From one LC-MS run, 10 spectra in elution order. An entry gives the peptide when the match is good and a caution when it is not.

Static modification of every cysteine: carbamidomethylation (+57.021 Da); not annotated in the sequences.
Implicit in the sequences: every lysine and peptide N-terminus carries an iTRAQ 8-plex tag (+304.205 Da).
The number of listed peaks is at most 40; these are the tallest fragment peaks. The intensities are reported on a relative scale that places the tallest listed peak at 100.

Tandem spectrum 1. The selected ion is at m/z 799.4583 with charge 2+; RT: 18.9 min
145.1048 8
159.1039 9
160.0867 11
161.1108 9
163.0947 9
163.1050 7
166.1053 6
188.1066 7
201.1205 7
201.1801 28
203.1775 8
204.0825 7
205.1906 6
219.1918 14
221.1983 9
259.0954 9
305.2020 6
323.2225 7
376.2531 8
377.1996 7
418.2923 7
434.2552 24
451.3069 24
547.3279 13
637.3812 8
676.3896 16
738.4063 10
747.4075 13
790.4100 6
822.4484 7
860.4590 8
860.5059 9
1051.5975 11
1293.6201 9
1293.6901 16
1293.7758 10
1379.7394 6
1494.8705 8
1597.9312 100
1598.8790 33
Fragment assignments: 1597.93 [prec], 434.26 [b1], 676.39 [b3], 747.41 [b4], 1051.60 [y7], 860.51 [b5], 637.38 [y3]
Suggested sequence: EIEAITGEK
Reliability: very strong
PTMs: only the fixed ones | Formula: C56[13C]14H120N16[15N]2O23 | Precursor mass error: -10.2 ppm | Matched intensity: 35% | Precursor neutral mass: 1596.902 Da | Order not fixed by the main ion series: G7-K9

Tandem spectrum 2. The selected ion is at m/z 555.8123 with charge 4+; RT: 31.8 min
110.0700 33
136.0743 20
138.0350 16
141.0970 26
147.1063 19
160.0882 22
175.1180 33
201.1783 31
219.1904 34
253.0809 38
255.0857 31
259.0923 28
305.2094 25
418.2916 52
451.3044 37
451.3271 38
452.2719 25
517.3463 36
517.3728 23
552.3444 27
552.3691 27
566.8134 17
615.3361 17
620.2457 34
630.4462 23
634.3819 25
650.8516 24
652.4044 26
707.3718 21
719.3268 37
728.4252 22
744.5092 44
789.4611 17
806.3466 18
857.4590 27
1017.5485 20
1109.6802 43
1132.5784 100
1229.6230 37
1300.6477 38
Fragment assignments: 1132.58 [b7], 451.33 [y1], 1229.62 [b8], 110.07 [imm(H)], 552.37 [y2], 652.40 [b3], 634.38 [b3-H2O], 650.85 [b9++], 1017.55 [b6], 566.81 [b7++], 615.34 [b8++], 789.46 [b4]
Suggested sequence: FVTHIDDPAIAALTK
Reliability: very strong
PTMs: only the fixed ones | Formula: C88[13C]14H166N24[15N]2O28 | Precursor mass error: -25.8 ppm | Matched intensity: 32% | Precursor neutral mass: 2219.220 Da | Order not fixed by the main ion series: F1-T3, I5-D6, I10-L13

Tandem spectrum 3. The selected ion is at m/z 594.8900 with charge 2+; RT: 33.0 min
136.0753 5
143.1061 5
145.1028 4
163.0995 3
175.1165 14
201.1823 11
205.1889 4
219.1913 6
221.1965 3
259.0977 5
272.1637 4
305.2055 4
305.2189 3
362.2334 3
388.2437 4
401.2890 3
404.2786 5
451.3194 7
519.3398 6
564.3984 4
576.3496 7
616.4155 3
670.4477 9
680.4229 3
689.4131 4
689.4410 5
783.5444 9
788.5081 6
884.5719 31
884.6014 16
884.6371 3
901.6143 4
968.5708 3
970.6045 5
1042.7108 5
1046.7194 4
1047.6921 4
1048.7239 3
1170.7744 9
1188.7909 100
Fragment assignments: 1188.79 [prec], 175.12 [y1], 670.45 [y6], 783.54 [y7], 576.35 [b3], 788.51 [b5], 519.34 [b2], 689.44 [b4], 901.61 [b6], 401.29 [y3]
Suggested sequence: TLGLVLLR
Reliability: very strong
PTMs: only the fixed ones | Formula: C48[13C]7H101N14[15N]O13 | Precursor mass error: -21.3 ppm | Matched intensity: 48% | Precursor neutral mass: 1187.765 Da | Order not fixed by the main ion series: none

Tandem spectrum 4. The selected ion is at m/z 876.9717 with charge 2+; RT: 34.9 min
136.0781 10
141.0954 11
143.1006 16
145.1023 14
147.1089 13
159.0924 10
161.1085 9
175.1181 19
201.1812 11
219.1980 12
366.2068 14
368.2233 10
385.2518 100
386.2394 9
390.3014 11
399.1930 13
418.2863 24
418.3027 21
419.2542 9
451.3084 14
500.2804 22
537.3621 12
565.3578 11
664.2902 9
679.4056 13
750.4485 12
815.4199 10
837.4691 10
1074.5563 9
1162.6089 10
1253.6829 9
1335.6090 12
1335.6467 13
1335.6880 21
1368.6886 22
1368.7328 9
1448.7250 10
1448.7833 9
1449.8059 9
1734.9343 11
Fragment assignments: 385.25 [y3], 1368.69 [b10], 500.28 [y4], 418.30 [b1], 175.12 [y1], 679.41 [b3], 1335.65 [y12], 537.36 [a2], 750.45 [b4], 565.36 [b2], 390.30 [a1], 368.22 [y3-NH3], 1448.73 [b11-NH3], 837.47 [b5], 815.42 [y7], 1074.56 [y10], 1253.68 [b9]
Suggested sequence: LFNASTSLDDPLR
Reliability: very strong
PTMs: only the fixed ones | Formula: C70[13C]7H125N20[15N]O25 | Precursor mass error: -4.1 ppm | Matched intensity: 53% | Precursor neutral mass: 1751.929 Da | Order not fixed by the main ion series: S7-D9, P11-L12

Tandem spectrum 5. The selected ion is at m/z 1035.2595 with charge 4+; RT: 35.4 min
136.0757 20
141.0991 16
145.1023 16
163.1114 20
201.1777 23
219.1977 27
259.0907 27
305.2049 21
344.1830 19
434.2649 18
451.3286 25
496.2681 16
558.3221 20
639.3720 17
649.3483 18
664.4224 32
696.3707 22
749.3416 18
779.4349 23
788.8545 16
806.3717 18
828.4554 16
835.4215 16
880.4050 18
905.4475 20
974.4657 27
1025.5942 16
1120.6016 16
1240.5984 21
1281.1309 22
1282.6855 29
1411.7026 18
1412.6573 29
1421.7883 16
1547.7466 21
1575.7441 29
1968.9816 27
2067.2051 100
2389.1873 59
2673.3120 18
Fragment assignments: 2389.19 [y22], 974.47 [b5], 136.08 [imm(Y)], 2673.31 [y25], 806.37 [y6-H2O]
Suggested sequence: IYDYDVYNDLGNPDVDNSLARPVLGGSSEYPYPR
Reliability: weak
Precursor neutral mass: 4137.009 Da

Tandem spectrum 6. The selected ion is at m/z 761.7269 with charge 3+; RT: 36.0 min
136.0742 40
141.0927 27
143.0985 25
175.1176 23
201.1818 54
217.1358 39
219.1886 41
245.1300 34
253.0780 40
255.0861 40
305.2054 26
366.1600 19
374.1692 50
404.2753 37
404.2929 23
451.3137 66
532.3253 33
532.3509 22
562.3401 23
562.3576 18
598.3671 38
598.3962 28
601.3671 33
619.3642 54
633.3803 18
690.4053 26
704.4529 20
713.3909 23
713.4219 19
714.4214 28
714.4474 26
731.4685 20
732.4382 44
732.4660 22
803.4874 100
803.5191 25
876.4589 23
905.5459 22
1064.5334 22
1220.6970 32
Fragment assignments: 803.49 [b5], 451.31 [y1], 619.36 [b3], 374.17 [int(PFE)], 136.07 [imm(Y)], 404.28 [b1], 601.37 [b3-H2O], 598.40 [y2], 714.45 [b4-H2O], 876.46 [y4], 732.47 [b4], 704.45 [a4], 713.42 [y3]
Suggested sequence: VQSIAPFEACYDFK
Reliability: very strong
PTMs: only the fixed ones | Formula: C91[13C]14H159N23[15N]2O29S | Precursor mass error: -12.2 ppm | Matched intensity: 40% | Precursor neutral mass: 2282.159 Da | Order not fixed by the main ion series: Q2-S3, P6-C10

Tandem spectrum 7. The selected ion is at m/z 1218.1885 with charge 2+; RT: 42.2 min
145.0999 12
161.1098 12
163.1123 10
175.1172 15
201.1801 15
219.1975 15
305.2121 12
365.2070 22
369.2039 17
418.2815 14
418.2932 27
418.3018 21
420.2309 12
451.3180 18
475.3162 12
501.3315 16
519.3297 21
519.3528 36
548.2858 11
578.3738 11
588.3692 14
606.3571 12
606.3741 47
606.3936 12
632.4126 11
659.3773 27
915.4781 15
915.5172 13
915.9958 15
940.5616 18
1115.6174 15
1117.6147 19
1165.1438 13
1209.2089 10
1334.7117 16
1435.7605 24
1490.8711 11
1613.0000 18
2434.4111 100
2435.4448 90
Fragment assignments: 606.37 [b3], 519.35 [b2], 659.38 [y6], 418.29 [b1], 1435.76 [y14], 940.56 [y9-H2O], 501.33 [b2-H2O], 1334.71 [y13], 175.12 [y1], 915.48 [y18++], 588.37 [b3-H2O], 305.21 [cleaved tag], 578.37 [a3]
Suggested sequence: LTSPPSLTGTSMSLVSVVQAR
Reliability: strong
PTMs: only the fixed ones | Formula: C98[13C]7H183N28[15N]O34S | Precursor mass error: +8.9 ppm | Matched intensity: 34% | Precursor neutral mass: 2434.362 Da | Order not fixed by the main ion series: P4-L7, G9-V15, S16-A20

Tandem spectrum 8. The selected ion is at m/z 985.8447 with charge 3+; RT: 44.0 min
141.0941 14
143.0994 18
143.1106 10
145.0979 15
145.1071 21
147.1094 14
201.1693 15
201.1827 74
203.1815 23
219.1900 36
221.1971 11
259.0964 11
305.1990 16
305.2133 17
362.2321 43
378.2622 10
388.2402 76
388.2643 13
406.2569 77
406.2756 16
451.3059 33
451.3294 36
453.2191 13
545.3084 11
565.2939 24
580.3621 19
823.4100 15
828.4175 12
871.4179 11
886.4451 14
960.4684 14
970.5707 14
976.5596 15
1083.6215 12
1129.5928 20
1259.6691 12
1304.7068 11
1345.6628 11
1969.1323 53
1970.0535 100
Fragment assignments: 305.21 [cleaved tag], 823.41 [y6], 960.47 [y7], 828.42 [b4]
Suggested sequence: HQEELVTSPSLEEIVHYDLWAR
Reliability: weak
Precursor neutral mass: 2954.512 Da

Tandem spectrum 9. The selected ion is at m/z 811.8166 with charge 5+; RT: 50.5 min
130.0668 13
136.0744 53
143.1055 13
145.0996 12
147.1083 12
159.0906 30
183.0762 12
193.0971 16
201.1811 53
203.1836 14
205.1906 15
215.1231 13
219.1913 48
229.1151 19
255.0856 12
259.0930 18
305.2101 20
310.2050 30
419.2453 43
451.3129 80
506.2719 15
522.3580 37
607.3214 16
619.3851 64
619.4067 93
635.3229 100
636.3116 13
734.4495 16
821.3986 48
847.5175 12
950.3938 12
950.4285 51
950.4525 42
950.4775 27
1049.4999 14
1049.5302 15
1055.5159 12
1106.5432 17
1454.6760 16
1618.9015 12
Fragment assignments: 635.32 [b3], 619.41 [y3], 451.31 [y1], 136.07 [imm(Y)], 821.40 [b4], 950.45 [b5], 522.36 [y2], 310.21 [y3++], 159.09 [imm(W)], 305.21 [cleaved tag], 1106.54 [b7], 734.45 [y4], 1454.68 [b10], 1049.53 [b6], 847.52 [y5]
Suggested sequence: NSEWEVGYNAMTDKYENLVEAGVIDPAK
Reliability: strong
PTMs: only the fixed ones | Formula: C159[13C]21H280N43[15N]3O57S | Precursor mass error: -7.3 ppm | Matched intensity: 53% | Precursor neutral mass: 4054.047 Da | Order not fixed by the main ion series: N1-E3, Y8-A10, M11-V23

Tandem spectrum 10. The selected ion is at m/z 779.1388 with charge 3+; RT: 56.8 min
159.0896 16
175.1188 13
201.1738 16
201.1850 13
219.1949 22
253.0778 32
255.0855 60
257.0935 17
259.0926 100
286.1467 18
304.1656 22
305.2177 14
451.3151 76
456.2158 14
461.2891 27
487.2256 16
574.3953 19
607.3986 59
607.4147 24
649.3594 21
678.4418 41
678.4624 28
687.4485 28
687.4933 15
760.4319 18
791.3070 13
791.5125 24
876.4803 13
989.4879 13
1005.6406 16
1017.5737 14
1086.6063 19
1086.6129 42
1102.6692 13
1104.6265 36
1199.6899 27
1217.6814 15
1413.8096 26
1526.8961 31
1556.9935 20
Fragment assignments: 451.32 [y1], 1086.61 [b8-H2O], 678.44 [y4], 1104.63 [b8], 1526.90 [b12-H2O], 1199.69 [b9-H2O], 1413.81 [b11-H2O], 607.41 [y3], 574.40 [b3], 1217.68 [b9], 1017.57 [b7]
Suggested sequence: GVLISNESILTLLAGVK
Reliability: strong
PTMs: only the fixed ones | Formula: C92[13C]14H187N25[15N]2O30 | Precursor mass error: -17.2 ppm | Matched intensity: 33% | Precursor neutral mass: 2334.395 Da | Order not fixed by the main ion series: G1-L3, I4-E7, L10-L13, G15-V16

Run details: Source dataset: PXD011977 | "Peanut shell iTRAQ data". The sample was prepared from Arachis hypogaea. Experimental condition: run type: fraction series; material: shell; extract: high-pH reversed-phase peptide fraction; itraq channels: mixed treatment conditions. The digesting enzyme was trypsin. The mass spectrometer was TripleTOF 5600.